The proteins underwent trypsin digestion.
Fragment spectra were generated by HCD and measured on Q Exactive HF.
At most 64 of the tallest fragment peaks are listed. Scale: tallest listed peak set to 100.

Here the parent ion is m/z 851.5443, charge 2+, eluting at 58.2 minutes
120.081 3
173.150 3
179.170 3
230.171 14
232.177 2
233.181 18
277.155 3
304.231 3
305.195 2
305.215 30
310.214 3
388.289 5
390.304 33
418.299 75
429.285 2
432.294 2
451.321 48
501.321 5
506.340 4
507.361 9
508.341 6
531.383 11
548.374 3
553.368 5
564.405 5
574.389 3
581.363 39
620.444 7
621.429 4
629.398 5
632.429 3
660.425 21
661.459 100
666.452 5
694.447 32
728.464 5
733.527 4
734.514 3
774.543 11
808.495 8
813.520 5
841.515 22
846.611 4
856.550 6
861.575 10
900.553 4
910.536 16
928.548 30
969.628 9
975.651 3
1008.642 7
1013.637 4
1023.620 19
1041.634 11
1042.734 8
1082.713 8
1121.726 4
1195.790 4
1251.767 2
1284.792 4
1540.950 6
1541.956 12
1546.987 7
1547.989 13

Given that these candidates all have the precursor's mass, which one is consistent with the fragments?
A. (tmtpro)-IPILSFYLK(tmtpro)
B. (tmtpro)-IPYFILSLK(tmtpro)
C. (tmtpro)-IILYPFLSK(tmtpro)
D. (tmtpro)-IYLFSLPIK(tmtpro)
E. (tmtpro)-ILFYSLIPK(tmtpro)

Answer: D
Matched b and y ions stand at 5 for A, 5 for B, 5 for C, 15 for D and 12 for E.

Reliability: almost certain, 99%
Marked peaks:
  120.081 imm. F
  277.155 int YL
  305.215 cleaved tag
  390.304 a1
  418.299 b1
  451.321 y1
  553.368 a2
  564.405 y2
  581.363 b2
  661.459 y3
  666.452 a3
  694.447 b3
  774.543 y4
  813.520 a4
  841.515 b4
  861.575 y5
  900.553 a5
  910.536 b5-H2O
  928.548 b5
  1008.642 y6
  1013.637 a6
  1023.620 b6-H2O
  1041.634 b6
  1121.726 y7
  1251.767 b8
  1284.792 y8